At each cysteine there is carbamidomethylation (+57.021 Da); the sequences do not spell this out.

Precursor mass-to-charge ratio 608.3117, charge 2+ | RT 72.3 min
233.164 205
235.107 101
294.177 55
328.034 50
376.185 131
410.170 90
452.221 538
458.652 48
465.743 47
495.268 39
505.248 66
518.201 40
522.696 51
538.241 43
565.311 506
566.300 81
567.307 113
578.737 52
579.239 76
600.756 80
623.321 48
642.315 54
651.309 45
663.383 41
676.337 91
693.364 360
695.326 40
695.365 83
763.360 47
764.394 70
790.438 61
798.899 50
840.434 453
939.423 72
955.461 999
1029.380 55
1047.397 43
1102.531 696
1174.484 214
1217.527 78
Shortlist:
1. IFDFQLGYGR (prob. 0.99)
Modifications: none
Chemical formula: C58H82N14O15
Theoretical neutral mass: 1214.6084 Da
Mass error: +0.4 ppm
Intensity explained: 71%
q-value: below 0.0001
Identified fragments: 233.164 [a2], 376.185 [b3], 410.170 [int FDF], 452.221 [y4], 505.248 [b4-H2O], 565.311 [y5], 651.309 [b5], 676.337 [y6-NH3], 693.364 [y6], 764.394 [b6], 840.434 [y7], 955.461 [y8], 1102.531 [y9]

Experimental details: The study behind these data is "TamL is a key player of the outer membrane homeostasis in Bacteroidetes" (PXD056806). The sample under study is from Flavobacterium johnsoniae. The proteins had been digested by trypsin. What were the spectra measured on? timsTOF Pro.